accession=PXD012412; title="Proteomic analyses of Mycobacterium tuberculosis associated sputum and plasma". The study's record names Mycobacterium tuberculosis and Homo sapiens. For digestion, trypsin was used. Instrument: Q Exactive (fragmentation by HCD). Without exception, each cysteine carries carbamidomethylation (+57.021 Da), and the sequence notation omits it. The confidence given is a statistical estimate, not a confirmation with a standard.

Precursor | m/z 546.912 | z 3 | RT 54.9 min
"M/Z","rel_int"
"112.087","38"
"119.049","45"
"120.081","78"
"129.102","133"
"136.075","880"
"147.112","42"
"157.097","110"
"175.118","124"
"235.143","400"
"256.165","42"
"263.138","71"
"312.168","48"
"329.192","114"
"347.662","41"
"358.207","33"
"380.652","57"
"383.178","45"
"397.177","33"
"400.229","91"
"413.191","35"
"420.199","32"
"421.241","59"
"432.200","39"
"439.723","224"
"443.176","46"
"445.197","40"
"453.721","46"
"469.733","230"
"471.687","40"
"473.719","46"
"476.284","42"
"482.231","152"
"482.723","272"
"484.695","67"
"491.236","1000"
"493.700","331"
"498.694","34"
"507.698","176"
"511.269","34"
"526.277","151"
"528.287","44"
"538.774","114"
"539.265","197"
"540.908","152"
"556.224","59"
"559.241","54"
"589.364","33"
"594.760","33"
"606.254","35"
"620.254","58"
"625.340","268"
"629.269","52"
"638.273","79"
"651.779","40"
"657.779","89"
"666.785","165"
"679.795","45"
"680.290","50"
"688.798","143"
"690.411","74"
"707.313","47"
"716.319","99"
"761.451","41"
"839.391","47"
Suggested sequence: YVTSAPMPEPQAPGR, carrying a calcium ion in place of two protons (+37.947 Da) at an undetermined site [0.90]
Measured neutral mass: 1637.714 Da
Ion assignments: {"immonium R-17": 112.087, "immonium Y": 136.075, "y1": 175.118, "a2": 235.143, "b2": 263.138, "y3-17": 312.168, "y3": 329.192, "y4": 400.229, "y8^2": 445.197, "y5": 528.287, "parent-18^3": 540.908, "y10^2": 559.241, "y11^2": 594.760, "y6": 625.340, "y12-18^2": 629.269, "y12^2": 638.273, "y13-18^2": 679.795, "y13-17^2": 680.290, "y13^2": 688.798}